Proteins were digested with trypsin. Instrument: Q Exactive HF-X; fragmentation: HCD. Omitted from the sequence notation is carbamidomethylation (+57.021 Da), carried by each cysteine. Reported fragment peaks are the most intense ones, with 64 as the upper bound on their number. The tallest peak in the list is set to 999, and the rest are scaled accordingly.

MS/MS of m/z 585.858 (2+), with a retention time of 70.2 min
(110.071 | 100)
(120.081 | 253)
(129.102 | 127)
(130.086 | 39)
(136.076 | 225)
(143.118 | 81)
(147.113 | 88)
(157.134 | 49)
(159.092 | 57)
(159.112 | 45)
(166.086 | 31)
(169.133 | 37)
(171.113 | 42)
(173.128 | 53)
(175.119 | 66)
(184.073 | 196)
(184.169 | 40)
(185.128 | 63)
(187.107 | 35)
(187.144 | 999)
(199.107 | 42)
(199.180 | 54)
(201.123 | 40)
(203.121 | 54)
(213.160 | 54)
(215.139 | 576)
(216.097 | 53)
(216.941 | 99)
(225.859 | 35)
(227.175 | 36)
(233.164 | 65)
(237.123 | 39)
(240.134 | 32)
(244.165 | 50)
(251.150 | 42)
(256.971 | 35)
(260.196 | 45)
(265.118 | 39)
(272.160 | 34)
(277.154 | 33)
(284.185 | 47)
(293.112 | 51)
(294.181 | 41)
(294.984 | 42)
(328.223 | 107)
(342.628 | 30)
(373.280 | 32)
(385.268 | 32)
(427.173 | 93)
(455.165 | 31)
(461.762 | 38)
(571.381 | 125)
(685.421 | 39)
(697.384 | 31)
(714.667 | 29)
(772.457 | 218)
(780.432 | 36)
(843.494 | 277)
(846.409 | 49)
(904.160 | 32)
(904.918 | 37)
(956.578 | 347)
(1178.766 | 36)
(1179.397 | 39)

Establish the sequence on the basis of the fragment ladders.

With m/z 585.858 and charge 2+, the precursor has a neutral mass of 1169.701 Da.

The y-ion series, read from the C-terminus, with a start of 19.018 (water plus a proton):
y1 147.113: +128.095 = K
y2 260.196: +113.083 = L/I
y3 373.280: +113.084 = L/I
y5 571.381: +198.101 = possibly P + T
y6 685.421: +114.040 = N
y7 772.457: +87.036 = S
y8 843.494: +71.037 = A
y9 956.578: +113.084 = L/I
The gap from the last y ion to the whole peptide (MH+) is 214.13, which corresponds to possibly L/I + T

b ions in order from the N-terminus, measured from a proton (1.007):
b2 215.139: +214.132 = possibly L/I + T
b3 328.223: +113.084 = L/I
b? 697.384: +369.161 = residues not identified by this step

Across the two ladders, b 697.384 to the complement of y 571.381: 97.05 = P
Across the two ladders, b 697.384 to the complement of y 373.280: 101.05 = T

Together the steps give {214.132}LASNPTLLK, with each open stretch written as its mass. L stands for leucine or isoleucine, which have the same mass.

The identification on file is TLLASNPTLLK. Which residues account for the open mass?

Gap 214.132 -> TL (214.132)
Whole peptide: calculated 1169.702 Da, measured 1169.701.

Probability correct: 0.99
Ion assignments: 129.102 (y1-H2O+), 130.086 (y1-NH3+), 147.113 (y1+), 157.134 (internal LA-CO), 171.113 (internal PT-CO), 185.128 (internal LA), 187.144 (a2+), 199.107 (internal PT), 199.180 (internal LL-CO), 215.139 (b2+), 227.175 (internal LL), 260.196 (y2+), 272.160 (internal LAS), 328.223 (b3+), 373.280 (y3+), 571.381 (y5+), 685.421 (y6+), 697.384 (b7+), 772.457 (y7+), 780.432 (b8-H2O+), 843.494 (y8+), 956.578 (y9+)